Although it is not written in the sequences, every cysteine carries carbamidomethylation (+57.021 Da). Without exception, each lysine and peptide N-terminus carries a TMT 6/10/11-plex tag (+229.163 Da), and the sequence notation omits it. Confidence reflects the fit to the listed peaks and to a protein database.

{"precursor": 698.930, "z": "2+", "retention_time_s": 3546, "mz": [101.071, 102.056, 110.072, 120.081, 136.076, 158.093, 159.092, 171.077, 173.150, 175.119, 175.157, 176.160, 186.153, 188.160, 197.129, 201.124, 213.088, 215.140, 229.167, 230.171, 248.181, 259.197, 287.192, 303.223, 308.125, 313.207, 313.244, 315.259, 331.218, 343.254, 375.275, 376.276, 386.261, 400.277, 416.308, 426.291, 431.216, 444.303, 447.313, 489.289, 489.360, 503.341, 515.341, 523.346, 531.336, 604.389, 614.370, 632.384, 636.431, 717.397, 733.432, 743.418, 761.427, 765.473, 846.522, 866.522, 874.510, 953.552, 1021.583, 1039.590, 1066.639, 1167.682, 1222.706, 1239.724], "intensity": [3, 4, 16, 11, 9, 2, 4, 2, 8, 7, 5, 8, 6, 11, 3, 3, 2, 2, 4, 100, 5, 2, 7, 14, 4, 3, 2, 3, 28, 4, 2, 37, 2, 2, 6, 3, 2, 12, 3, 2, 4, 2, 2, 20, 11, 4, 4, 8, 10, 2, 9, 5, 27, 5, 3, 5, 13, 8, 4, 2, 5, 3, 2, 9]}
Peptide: TLSTELFK
Assignment confidence: near certain, 99%
Alternative assignments: none found
Mods: only the fixed ones
Elemental formula: C59[13C]8H111N11[15N]2O18
Theoretical neutral mass: 1395.8379 Da
Share of listed intensity explained: 69%
Bond coverage: 7 of 7
Protein match: Myosin-8 (Myh8, P13542)
Taxon: Mus musculus
What each peak is: immonium E at 102.06, immonium F at 120.08, internal-LS at 201.12, whole tag at 230.17, a1+ at 303.22, b1+ at 331.22, y1+ at 376.28, a2+ at 416.31, b2-H2O+ at 426.29, internal-LSTE at 431.22, b2+ at 444.30, a3+ at 503.34, y2+ at 523.35, b3+ at 531.34, a4+ at 604.39, b4-H2O+ at 614.37, b4+ at 632.38, y3+ at 636.43, a5+ at 733.43, b5-H2O+ at 743.42, b5+ at 761.43, y4+ at 765.47, a6+ at 846.52, y5+ at 866.52, b6+ at 874.51, y6+ at 953.55, b7+ at 1021.58, y7+ at 1066.64

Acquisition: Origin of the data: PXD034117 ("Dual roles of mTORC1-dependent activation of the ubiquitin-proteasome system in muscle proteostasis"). The sample analysed here came from Mus musculus. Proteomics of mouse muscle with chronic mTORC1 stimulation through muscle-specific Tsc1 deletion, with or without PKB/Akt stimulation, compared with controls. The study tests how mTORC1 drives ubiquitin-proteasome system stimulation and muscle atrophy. The sample: material: skeletal muscle. The protease here was trypsin. The peptides were measured on Q Exactive HF.